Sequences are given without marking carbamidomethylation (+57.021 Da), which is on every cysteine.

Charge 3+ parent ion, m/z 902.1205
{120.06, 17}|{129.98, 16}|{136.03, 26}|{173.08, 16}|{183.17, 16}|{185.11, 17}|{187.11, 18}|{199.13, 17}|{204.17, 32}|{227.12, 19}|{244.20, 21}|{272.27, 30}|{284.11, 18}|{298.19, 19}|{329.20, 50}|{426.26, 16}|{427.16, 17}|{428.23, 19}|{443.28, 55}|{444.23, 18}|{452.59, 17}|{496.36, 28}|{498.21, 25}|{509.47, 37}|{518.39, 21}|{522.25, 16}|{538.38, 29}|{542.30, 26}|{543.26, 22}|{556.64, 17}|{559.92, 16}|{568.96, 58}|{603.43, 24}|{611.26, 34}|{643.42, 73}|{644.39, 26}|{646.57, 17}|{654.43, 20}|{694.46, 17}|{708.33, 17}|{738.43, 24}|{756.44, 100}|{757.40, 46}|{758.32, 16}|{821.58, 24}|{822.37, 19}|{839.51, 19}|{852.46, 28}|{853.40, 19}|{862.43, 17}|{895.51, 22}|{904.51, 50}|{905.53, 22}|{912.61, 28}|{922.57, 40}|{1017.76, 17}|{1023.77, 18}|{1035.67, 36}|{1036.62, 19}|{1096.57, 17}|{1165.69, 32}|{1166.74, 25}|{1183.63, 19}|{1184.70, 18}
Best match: IPADVDPLTITSSLSS[Phospho]DGVLTVNGPR (prob. 0.65) or IPADVDPLTITSSLS[Phospho]SDGVLTVNGPR (prob. 0.20) or other (prob. 0.15)
Positional isomers that this scan does not fully resolve.
Neutral mass: 2703.340 Da
Identified fragments for the first candidate: 272.27: y2; 329.20: y3; 443.28: y4; 542.30: y5; 643.42: y6; 756.44: y7; 912.61: y9; 496.36: b5; 611.26: b6; 708.33: b7; 821.58: b8; 922.57: b9; 1035.67: b10; 568.96: b11++; 839.51: b16++; 426.26: y4-NH3; 1183.63: y12-H3PO4; 904.51: b9-H2O; 183.17: a2; 444.23: y4 13C; 644.39: y6 13C; 757.40: y7 13C; 905.53: b9-H2O 13C; 1036.62: b10 13C

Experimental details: The sample derives from Homo sapiens. Recorded for this sample: material: fresh frozen brain tissue; clinical group: normal brain. Acquisition was done on Orbitrap Fusion Lumos. Fragment tolerance: 0.5 m/z.